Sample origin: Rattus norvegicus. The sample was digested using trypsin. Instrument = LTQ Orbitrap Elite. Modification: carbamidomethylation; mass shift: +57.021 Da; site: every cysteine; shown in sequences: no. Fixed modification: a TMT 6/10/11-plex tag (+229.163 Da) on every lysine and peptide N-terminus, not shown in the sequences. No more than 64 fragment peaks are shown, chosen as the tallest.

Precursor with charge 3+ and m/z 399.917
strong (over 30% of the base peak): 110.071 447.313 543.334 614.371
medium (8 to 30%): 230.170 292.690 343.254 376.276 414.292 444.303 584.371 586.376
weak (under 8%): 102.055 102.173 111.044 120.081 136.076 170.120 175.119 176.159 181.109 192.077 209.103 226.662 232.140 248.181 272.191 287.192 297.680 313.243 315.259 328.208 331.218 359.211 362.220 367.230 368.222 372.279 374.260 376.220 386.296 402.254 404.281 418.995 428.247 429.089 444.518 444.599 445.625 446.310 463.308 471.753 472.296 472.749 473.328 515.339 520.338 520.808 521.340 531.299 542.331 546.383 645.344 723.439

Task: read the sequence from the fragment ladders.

Precursor m/z 399.917 at 3+ works out to 1196.729 Da neutral mass.

y ladder (C-terminus first), start = water + proton (19.018):
y1 376.276: +357.258 = K(+229.16)
y2 447.313: +71.037 = A
y3 584.371: +137.058 = H
Delta (MH+ - last y): 613.37 = a stretch that the mass alone does not identify

From the N-terminus, the b series, with one proton (1.007) as its origin:
b1 343.254: +342.247 = L/I with the terminal +229.16
b2 414.292: +71.038 = A
b3 543.334: +129.042 = E
b4 614.371: +71.037 = A
Gap from the last b ion to MH+ - H2O: 565.35 = a stretch that the mass alone does not identify

Assigned peptide LAEAHAK, theoretical mass 1196.728 Da. Note that the steps do not separate L from I.

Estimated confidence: 99%
What each peak is: 376.276 = y1, 447.313 = y2, 584.371 = y3, 292.690 = y3++, 328.208 = y4++, 428.247 = y6++, 343.254 = b1, 414.292 = b2, 543.334 = b3, 614.371 = b4, 376.220 = b5++, 315.259 = a1, 386.296 = a2, 515.339 = a3, 586.376 = a4, 181.109 = int. AH-CO, 209.103 = int. AH, 102.055 = imm(E), 110.071 = imm(H), 230.170 = intact tag